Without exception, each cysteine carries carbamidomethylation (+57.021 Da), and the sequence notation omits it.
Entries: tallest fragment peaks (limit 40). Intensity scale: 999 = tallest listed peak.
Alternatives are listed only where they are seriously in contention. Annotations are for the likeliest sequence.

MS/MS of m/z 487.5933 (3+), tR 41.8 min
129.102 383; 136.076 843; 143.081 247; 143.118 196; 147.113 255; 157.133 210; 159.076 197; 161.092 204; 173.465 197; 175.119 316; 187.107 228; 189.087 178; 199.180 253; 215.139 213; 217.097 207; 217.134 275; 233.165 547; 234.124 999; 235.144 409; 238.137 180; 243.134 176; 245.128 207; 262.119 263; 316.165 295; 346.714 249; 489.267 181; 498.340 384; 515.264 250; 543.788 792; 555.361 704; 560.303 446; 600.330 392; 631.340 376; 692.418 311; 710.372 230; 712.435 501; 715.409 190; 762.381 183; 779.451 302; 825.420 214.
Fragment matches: Imm-Y (136.08) | y1 (175.12) | a2 (234.12) | b2 (262.12) | y6 2+ (346.71) | y4 (498.34) | y10 2+ (543.79) | y5 (555.36) | y11 2+ (600.33) | y6 (692.42) | y7 (779.45)
Call: NFIGSYSHGPLLR
Match probability: 0.99
Mods: none
Formula: C67H101N19O18
Precursor error: +0.6 ppm
Cleavages seen: 7 of 12
Precursor neutral mass: 1459.758 Da
Order not shown by the fragments: N1-F2, G4-Y6, P10-L12

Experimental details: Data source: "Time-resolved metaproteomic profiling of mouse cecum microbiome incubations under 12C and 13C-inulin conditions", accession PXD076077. Protease used: trypsin. Acquisition: HCD on Orbitrap Fusion.